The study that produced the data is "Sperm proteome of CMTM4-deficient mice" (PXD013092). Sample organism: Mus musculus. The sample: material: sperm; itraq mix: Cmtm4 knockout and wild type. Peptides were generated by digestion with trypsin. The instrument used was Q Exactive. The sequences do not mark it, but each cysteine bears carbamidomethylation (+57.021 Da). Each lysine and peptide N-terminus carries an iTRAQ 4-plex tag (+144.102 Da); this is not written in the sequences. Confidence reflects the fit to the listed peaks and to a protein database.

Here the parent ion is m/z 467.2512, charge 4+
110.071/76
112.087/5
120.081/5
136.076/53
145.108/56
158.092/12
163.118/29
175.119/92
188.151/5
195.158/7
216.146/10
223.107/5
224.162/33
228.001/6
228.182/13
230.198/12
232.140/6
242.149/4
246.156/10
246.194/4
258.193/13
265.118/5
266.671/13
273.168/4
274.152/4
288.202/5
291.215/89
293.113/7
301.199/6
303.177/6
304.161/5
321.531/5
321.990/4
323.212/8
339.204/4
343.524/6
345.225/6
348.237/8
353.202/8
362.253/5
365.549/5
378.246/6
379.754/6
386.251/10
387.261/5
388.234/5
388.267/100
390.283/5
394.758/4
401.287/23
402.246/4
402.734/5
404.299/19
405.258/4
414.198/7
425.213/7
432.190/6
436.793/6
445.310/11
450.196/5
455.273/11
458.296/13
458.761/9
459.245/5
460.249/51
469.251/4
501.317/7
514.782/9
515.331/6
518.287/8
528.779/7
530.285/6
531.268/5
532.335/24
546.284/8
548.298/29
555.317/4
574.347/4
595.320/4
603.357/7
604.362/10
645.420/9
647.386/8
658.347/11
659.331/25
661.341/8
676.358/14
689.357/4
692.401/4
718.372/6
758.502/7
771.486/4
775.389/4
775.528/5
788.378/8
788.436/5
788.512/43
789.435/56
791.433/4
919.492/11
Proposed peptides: {"KQCVDHYNEIK": "98%"}
Formula: C73[13C]9H132N21[15N]3O23S; Mass error: -4.0 ppm; Cleavages seen: 7 of 10; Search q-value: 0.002; Organism: Mus musculus; Measured neutral mass: 1864.976 Da
Fragment ions: 110.071 (imm H), 136.076 (imm Y), 145.108 (cleaved tag), 291.215 (y1), 353.202 (b3^2), 402.734 (b4^2), 404.299 (y2), 460.249 (b5^2), 515.331 (y3-H2O), 528.779 (b6^2), 647.386 (y4), 919.492 (b5)